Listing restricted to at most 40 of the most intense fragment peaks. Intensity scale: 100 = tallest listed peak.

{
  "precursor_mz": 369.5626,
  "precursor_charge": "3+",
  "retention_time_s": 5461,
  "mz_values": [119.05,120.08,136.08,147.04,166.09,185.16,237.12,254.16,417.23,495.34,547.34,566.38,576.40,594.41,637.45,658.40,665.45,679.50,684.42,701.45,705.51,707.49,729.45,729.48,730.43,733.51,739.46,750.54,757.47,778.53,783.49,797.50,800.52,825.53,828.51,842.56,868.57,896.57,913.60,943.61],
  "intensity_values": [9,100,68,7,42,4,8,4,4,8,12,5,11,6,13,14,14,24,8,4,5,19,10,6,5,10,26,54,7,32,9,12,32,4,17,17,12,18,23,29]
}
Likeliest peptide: YPRLKVLAF (99%)
Formula: C55H87N13O11; Theoretical neutral mass: 1105.6648 Da; Error: +1.1 ppm; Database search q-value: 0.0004; Source protein: Transmembrane protein 214 (TMEM214, Q6NUQ4); Protein positions: 346-354; Organism: Homo sapiens; Neutral mass: 1105.666 Da
Annotated peaks:
m/z 120.08: imm F
m/z 136.08: imm Y
m/z 166.09: y1
m/z 237.12: y2
m/z 254.16: int(PR)
m/z 417.23: b3
m/z 495.34: int(PRLK)
m/z 594.41: int(PRLKV)
m/z 658.40: b5
m/z 707.49: int(PRLKVL)
m/z 729.48: a6
m/z 739.46: b6-H2O
m/z 757.47: b6
m/z 943.61: y8

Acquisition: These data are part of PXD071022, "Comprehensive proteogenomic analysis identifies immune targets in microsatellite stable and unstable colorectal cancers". organism=Homo sapiens. Recorded for this sample: material: primary tumor tissue (colon); clinical group: colorectal adenocarcinoma; extract: HLA class I peptides (W6/32 immunoprecipitation). Data were acquired on peptides that had not been treated with a protease. Mass spectrometer used: Orbitrap Ascend.